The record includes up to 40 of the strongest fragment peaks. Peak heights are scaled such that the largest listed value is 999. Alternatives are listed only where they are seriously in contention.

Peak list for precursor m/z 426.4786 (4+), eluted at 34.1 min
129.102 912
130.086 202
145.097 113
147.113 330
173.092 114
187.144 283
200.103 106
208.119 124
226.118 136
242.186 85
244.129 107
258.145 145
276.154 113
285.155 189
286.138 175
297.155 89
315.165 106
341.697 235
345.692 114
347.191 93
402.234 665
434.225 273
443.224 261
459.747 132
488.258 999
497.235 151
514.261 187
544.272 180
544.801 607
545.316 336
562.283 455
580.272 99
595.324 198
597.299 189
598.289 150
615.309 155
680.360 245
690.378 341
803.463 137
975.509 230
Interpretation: DKAQATLGDLKQSAEK
Est. probability: 99%
Other possibilities: none found
Mods: none | Formula: C71H123N21O27 | Error: -2.6 ppm | Organism: Homo sapiens | Measured neutral mass: 1701.885 Da | Stretches of unproven order: D1-K2
Identified fragments: 129.102 -> y1-H2O+, 130.086 -> y1-NH3+, 145.097 -> internal AT-CO, 147.113 -> y1+, 173.092 -> internal AT, 200.103 -> internal AQ, 226.118 -> b2-H2O+, 242.186 -> internal LK, 244.129 -> b2+, 258.145 -> y2-H2O+, 276.154 -> y2+, 286.138 -> internal LGD, 297.155 -> b3-H2O+, 315.165 -> b3+, 345.692 -> y6++, 347.191 -> y3+, 402.234 -> y7++, 434.225 -> y4+, 443.224 -> b4+, 459.747 -> y8++, 488.258 -> y9++, 497.235 -> b5-NH3+, 514.261 -> b5+, 544.272 -> y5-H2O+, 544.801 -> y10++, 562.283 -> y5+, 595.324 -> y11++, 597.299 -> b6-H2O+, 615.309 -> b6+, 690.378 -> y6+, 803.463 -> y7+, 975.509 -> y9+

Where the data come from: organism=Homo sapiens. Peptides were generated by digestion with trypsin. How were the ions fragmented? By HCD.